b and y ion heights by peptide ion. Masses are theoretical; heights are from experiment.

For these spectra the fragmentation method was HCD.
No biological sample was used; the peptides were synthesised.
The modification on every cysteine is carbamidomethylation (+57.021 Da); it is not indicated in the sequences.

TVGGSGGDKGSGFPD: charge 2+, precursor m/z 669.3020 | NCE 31
mz:201.12, int:20, ann:b2
mz:231.10, int:100, ann:y2
mz:258.14, int:3, ann:b3
mz:378.17, int:2, ann:y3
mz:631.27, int:2, ann:b8
mz:707.34, int:3, ann:y7
mz:879.38, int:3, ann:y9
mz:936.41, int:3, ann:y10
mz:960.44, int:2, ann:b12
mz:1023.44, int:2, ann:y11
mz:1080.46, int:2, ann:y12
mz:1107.51, int:12, ann:b13
mz:1137.48, int:21, ann:y13

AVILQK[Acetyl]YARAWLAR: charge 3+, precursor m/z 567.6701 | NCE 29
mz:171.11, int:13, ann:b2
mz:175.12, int:2, ann:y1
mz:284.20, int:8, ann:b3
mz:359.24, int:1, ann:y3
mz:386.73, int:2, ann:y6^2
mz:397.28, int:1, ann:b4
mz:422.25, int:2, ann:y7^2
mz:503.78, int:7, ann:y8^2
mz:588.84, int:17, ann:y9^2
mz:652.86, int:58, ann:y10^2
mz:709.41, int:91, ann:y11^2
mz:765.95, int:100, ann:y12^2
mz:815.48, int:2, ann:y13^2

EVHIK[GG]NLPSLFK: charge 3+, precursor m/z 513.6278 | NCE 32
mz:147.11, int:6, ann:y1
mz:229.12, int:2, ann:b2
mz:294.18, int:17, ann:y2
mz:296.18, int:21, ann:y5^2
mz:361.20, int:2, ann:b5^2
mz:366.18, int:15, ann:b3
mz:407.27, int:7, ann:y3
mz:474.77, int:2, ann:b7^2
mz:479.26, int:7, ann:b4
mz:494.30, int:15, ann:y4
mz:587.35, int:1, ann:y9^2
mz:591.35, int:100, ann:y5
mz:655.88, int:4, ann:y10^2
mz:704.43, int:8, ann:y6
mz:705.42, int:3, ann:y11^2
mz:721.40, int:5, ann:b5
mz:835.44, int:6, ann:b6
mz:948.53, int:2, ann:b7
mz:1060.61, int:1, ann:y8

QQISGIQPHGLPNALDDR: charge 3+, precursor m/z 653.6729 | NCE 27
mz:175.12, int:4, ann:y1
mz:257.12, int:10, ann:b2
mz:290.15, int:13, ann:y2
mz:370.21, int:3, ann:b3
mz:400.70, int:5, ann:y7^2
mz:405.17, int:2, ann:y3
mz:518.26, int:1, ann:y4
mz:554.28, int:9, ann:y10^2
mz:589.29, int:1, ann:y5
mz:602.81, int:27, ann:y11^2
mz:666.84, int:8, ann:y12^2
mz:723.38, int:7, ann:y13^2
mz:751.89, int:40, ann:y14^2
mz:795.41, int:100, ann:y15^2
mz:800.39, int:28, ann:y7
mz:851.95, int:49, ann:y16^2
mz:852.46, int:37, ann:b8
mz:913.47, int:3, ann:y8
mz:970.50, int:12, ann:y9
mz:1107.55, int:3, ann:y10
mz:1204.61, int:10, ann:y11

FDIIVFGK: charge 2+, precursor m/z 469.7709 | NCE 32
mz:147.11, int:11, ann:y1
mz:204.13, int:45, ann:y2
mz:263.10, int:60, ann:b2
mz:351.20, int:100, ann:y3
mz:376.19, int:16, ann:b3
mz:450.27, int:67, ann:y4
mz:489.27, int:2, ann:b4
mz:563.36, int:57, ann:y5
mz:588.34, int:2, ann:b5
mz:676.44, int:51, ann:y6
mz:791.47, int:36, ann:y7

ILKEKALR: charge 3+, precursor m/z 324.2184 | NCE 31
mz:175.12, int:22, ann:y1
mz:288.20, int:7, ann:y2
mz:359.24, int:22, ann:y3
mz:372.74, int:24, ann:y6^2
mz:429.28, int:14, ann:y7^2
mz:487.34, int:44, ann:y4
mz:616.38, int:100, ann:y5
mz:744.47, int:14, ann:y6

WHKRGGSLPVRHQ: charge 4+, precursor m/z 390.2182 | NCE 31
mz:147.08, int:40, ann:y1
mz:284.14, int:13, ann:y2
mz:318.68, int:64, ann:y5^2
mz:324.15, int:26, ann:b2
mz:369.54, int:7, ann:y10^3
mz:405.21, int:6, ann:b7^2
mz:412.24, int:29, ann:y11^3
mz:425.58, int:14, ann:b11^3
mz:440.24, int:42, ann:y3
mz:457.93, int:100, ann:y12^3
mz:461.75, int:35, ann:b8^2
mz:471.27, int:29, ann:b12^3
mz:539.30, int:32, ann:y4
mz:559.81, int:7, ann:b10^2
mz:617.86, int:27, ann:y11^2
mz:636.36, int:96, ann:y5
mz:637.87, int:17, ann:b11^2

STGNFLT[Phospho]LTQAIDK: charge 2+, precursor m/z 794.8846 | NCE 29
mz:147.11, int:24, ann:y1
mz:189.09, int:37, ann:b2
mz:262.14, int:69, ann:y2
mz:360.15, int:33, ann:b4
mz:375.22, int:30, ann:y3
mz:446.26, int:47, ann:y4
mz:507.22, int:36, ann:b5
mz:574.32, int:31, ann:y5
mz:615.31, int:5, ann:y10^2
mz:620.30, int:12, ann:b6
mz:675.37, int:100, ann:y6
mz:700.84, int:16, ann:y12^2
mz:788.45, int:47, ann:y7
mz:969.47, int:35, ann:y8
mz:1082.55, int:34, ann:y9
mz:1229.62, int:21, ann:y10
mz:1327.63, int:5, ann:b12
mz:1400.68, int:10, ann:y12

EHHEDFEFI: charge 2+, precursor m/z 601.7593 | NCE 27
mz:132.10, int:29, ann:y1
mz:267.11, int:7, ann:b2
mz:279.17, int:56, ann:y2
mz:324.62, int:2, ann:b5^2
mz:398.16, int:7, ann:b6^2
mz:404.17, int:9, ann:b3
mz:462.68, int:38, ann:b7^2
mz:533.21, int:5, ann:b4
mz:536.21, int:23, ann:b8^2
mz:648.24, int:13, ann:b5
mz:795.31, int:23, ann:b6
mz:924.35, int:100, ann:b7
mz:1071.42, int:28, ann:b8

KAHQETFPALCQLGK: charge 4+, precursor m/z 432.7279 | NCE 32
mz:147.11, int:19, ann:y1
mz:200.14, int:2, ann:b2
mz:204.13, int:45, ann:y2
mz:233.13, int:1, ann:b4^2
mz:297.65, int:4, ann:b5^2
mz:303.16, int:12, ann:y5^2
mz:317.22, int:51, ann:y3
mz:337.20, int:4, ann:b3
mz:348.18, int:26, ann:b6^2
mz:359.70, int:5, ann:y6^2
mz:421.71, int:100, ann:b7^2
mz:443.74, int:2, ann:y8^2
mz:445.28, int:23, ann:y4
mz:465.26, int:2, ann:b4
mz:470.24, int:50, ann:b8^2
mz:471.23, int:7, ann:b12^3
mz:505.76, int:36, ann:b9^2
mz:562.30, int:4, ann:b10^2
mz:594.30, int:8, ann:b5
mz:605.31, int:99, ann:y5
mz:695.35, int:18, ann:b6
mz:696.35, int:7, ann:y12^2
mz:718.39, int:38, ann:y6
mz:789.43, int:5, ann:y7
mz:842.42, int:52, ann:b7
mz:1010.51, int:16, ann:b9